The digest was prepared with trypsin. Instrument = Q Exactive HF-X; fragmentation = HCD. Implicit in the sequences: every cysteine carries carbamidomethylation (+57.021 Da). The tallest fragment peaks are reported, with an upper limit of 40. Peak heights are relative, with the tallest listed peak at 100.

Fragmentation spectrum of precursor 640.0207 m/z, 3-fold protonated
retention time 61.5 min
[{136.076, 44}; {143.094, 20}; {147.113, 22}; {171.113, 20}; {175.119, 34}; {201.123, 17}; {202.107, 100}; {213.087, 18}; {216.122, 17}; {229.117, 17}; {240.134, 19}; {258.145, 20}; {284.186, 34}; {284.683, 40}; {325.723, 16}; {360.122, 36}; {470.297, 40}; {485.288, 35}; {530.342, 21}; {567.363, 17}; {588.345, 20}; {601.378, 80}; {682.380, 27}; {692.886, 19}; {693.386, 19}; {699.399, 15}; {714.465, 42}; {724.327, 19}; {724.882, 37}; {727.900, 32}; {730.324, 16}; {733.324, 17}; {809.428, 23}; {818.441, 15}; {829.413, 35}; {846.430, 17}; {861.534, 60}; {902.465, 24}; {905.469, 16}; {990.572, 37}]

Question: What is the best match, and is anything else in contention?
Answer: KEVLPDM(+15.99)VEFIANLRK, probability 0.99

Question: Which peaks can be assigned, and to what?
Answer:
y1 +K: 147.113
y4 +NLR: 530.342
y5 +A: 601.378
y6 +I: 714.465
y7 +F: 861.534
y8 +E: 990.572
y12(2+): 724.882
b2 +KE: 258.145
b4 +VL: 470.297
b6 +PD: 682.380
b7 +M(+15.99): 829.413
y12-64(2+): 692.886
b2-18: 240.134
internal PDM(+15.99): 360.122
y12-64(2+) isotope: 693.386

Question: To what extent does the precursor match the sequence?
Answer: The error is +0.5 ppm, given a calculated m/z of 640.0204.

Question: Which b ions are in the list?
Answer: b2, b4, b6 and b7.